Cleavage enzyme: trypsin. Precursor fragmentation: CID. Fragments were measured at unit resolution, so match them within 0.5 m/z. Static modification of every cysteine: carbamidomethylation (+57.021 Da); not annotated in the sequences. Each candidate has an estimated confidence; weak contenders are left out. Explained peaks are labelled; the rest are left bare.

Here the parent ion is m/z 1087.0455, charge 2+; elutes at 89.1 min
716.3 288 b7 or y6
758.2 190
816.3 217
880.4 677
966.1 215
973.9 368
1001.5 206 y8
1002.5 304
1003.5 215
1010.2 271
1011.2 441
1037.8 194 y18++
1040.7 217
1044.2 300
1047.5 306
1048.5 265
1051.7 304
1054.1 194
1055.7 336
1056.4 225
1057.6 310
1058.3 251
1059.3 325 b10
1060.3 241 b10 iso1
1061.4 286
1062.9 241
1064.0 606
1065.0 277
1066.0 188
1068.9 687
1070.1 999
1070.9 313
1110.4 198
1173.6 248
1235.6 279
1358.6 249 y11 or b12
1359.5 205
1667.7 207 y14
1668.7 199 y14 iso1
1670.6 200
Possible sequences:
1. VYGVSPIVEDIWVYGDSFK (probable, 90%)
PTMs: none | Chemical formula: C104H149N21O30 | Theoretical neutral mass: 2172.0779 Da | Precursor error: -0.7 ppm | Matched intensity: 16% | Bonds covered: 4 of 18 | Measured neutral mass: 2172.076 Da